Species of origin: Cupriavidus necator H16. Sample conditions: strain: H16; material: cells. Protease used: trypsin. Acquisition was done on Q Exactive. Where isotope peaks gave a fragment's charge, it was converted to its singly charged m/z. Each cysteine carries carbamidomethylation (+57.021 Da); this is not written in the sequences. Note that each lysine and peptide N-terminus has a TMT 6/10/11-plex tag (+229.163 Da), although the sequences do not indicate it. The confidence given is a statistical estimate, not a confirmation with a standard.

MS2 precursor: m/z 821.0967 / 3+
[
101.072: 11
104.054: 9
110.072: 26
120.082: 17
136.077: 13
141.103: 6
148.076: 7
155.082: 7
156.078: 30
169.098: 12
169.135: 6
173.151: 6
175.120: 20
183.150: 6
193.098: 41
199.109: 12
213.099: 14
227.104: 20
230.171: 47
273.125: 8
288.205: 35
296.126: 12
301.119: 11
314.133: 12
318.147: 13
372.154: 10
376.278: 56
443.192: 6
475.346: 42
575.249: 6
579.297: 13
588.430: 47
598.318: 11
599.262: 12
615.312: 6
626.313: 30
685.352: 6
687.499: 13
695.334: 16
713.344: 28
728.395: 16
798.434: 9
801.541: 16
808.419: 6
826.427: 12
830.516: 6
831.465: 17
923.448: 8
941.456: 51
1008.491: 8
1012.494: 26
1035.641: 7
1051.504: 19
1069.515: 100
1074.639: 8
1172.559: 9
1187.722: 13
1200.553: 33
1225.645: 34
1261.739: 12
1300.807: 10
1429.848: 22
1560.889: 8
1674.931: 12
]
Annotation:
  156.078 y1+
  213.099 y2+
  599.262 y6+
  830.516 b4+
  1074.639 b6+
  1187.722 b7+
  1300.807 b8+
  1429.848 b9+
  1560.889 b10+
  1674.931 b11+
  104.054 immonium M
  110.072 immonium H
  120.082 immonium F
  230.171 tag ion
Rank 1: ADGKPFLLEMNTSPGMTGH
Match probability: 0.90
Monoisotopic mass: 2460.2547 Da
Mass error: +5.5 ppm
Matched intensity: 20%
Bonds covered: 10 of 18
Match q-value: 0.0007
Protein match: D-alanine--D-alanine ligase (ddl, Q0K6M6)
Location: 271-289
Neutral mass: 2460.268 Da
Peptide ends: one end was not made by the enzyme